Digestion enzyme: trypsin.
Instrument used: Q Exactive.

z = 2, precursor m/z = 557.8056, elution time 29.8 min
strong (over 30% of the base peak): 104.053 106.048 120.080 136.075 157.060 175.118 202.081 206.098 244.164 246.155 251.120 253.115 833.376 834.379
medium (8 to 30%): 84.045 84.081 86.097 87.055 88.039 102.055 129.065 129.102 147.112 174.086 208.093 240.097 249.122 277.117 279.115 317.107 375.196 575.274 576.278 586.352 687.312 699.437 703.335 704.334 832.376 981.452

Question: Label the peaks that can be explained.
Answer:
* 147.112 = y1+ +K
* 244.164 = y2+ +P
* 586.352 = y6+
* 699.437 = y7+ +L
* 202.081 = b2+ +NS
* 317.107 = b3+ +D
* 129.102 = y1-H2O+
* 87.055 = a1+
* 174.086 = a2+
* 84.081 = K-NH3 immonium
* 86.097 = L/I immonium
* 88.039 = D immonium

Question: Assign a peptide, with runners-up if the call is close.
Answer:
1. NSDVLVTAAPK (almost certain)

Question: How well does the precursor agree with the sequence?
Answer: Calculation gives m/z 557.8088, hence an error of -5.7 ppm.

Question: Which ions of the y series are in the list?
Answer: y1, y2, y6 and y7.

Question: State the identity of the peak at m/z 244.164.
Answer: It is y2+ at m/z 244.164: the last 2 residues (PK), charge 1+.